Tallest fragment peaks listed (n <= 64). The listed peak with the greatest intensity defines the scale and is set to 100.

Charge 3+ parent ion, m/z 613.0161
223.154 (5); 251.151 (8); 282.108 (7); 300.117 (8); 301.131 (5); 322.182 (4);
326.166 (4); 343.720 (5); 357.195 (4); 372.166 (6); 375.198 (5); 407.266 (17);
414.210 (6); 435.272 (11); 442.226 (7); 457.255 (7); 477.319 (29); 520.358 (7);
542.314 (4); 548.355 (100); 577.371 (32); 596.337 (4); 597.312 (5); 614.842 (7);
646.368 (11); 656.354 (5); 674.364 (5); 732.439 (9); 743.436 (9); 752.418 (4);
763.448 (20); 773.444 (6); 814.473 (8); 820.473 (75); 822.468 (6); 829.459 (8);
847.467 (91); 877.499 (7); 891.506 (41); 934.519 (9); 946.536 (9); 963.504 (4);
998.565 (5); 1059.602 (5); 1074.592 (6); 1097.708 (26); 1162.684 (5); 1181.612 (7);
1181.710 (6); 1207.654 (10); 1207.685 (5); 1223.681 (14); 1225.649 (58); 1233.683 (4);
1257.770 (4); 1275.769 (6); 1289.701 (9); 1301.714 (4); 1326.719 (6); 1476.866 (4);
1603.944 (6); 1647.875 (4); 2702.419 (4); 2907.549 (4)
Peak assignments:
m/z 223.154: a2
m/z 251.151: b2
m/z 282.108: internal-PSD-H2O
m/z 300.117: internal-PSD
m/z 301.131: internal-GWG
m/z 357.195: internal-WGI
m/z 372.166: internal-AGWG
m/z 407.266: y3
m/z 477.319: b4
m/z 520.358: a5
m/z 548.355: b5
m/z 577.371: y5
m/z 732.439: b7
m/z 763.448: y6
m/z 820.473: y7
m/z 829.459: b8-H2O
m/z 847.467: b8
m/z 891.506: y8
m/z 946.536: b9
m/z 1074.592: b11
m/z 1289.701: y12
Candidate: HLLLAPSDVAGWGIFIK (confidence 99%)
Formula: C89H137N21O21
Monoisotopic mass: 1836.0298 Da
Explained intensity: 60%
Bonds covered: 10 of 16
Organism: Mus musculus
Neutral mass: 1836.026 Da
Order not shown by the fragments: H1-L2, P6-S7, G13-I14, F15-K17

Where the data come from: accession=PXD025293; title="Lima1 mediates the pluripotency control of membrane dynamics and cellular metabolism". Organism: Mus musculus. Sample details: treatment: proximity-dependent biotinylation of Lima1 interactors; extract: anti-biotin antibody enrichment of biotinylated peptides. The proteins were cleaved with trypsin. The mass spectrometer used for acquisition was timsTOF Pro. Fragment peaks have been charge-reduced to 1+ wherever their charge could be determined.